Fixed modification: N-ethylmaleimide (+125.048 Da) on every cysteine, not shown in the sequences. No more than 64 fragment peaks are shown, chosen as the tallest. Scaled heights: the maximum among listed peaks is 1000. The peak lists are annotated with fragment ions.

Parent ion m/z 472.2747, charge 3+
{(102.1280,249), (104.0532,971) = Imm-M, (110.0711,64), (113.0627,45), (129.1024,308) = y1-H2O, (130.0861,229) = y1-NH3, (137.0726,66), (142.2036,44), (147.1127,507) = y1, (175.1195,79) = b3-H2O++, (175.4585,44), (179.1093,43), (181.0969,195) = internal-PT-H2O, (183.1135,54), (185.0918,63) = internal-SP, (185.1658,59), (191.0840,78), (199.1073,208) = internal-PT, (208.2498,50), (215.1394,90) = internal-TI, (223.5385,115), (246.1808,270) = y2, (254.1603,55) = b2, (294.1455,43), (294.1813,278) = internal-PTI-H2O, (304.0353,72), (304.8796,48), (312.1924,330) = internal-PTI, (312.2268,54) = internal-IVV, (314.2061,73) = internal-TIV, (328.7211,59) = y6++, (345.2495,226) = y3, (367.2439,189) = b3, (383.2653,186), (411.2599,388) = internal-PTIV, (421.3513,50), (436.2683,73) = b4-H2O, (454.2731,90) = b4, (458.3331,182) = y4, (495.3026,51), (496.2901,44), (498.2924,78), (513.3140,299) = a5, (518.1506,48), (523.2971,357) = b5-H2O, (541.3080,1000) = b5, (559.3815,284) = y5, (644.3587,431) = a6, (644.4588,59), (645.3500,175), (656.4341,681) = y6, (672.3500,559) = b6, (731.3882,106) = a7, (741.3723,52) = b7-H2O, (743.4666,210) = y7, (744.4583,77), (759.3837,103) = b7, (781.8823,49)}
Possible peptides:
1. RPLSSMSPTIVVK - very strong, 99%
Modified residues: none; Calculated monoisotopic mass: 1413.8014 Da; Mass error: +0.6 ppm; Bond coverage: 11 of 12; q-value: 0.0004; Source protein: Glutathione hydrolase proenzyme (ggt, P18956); Protein positions: 459-471; Taxon: Escherichia coli; Measured neutral mass: 1413.802 Da; Residues the ladder does not order: R1-P2

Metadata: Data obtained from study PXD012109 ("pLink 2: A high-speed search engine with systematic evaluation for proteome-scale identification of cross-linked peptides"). The sample is from Escherichia coli. Sample conditions: material: periplasmic proteins; medium: M9 medium; mixed: unlabeled and 15N-labeled cells; fraction: 7. The proteins were cleaved with trypsin. Which instrument and fragmentation? Q Exactive and HCD.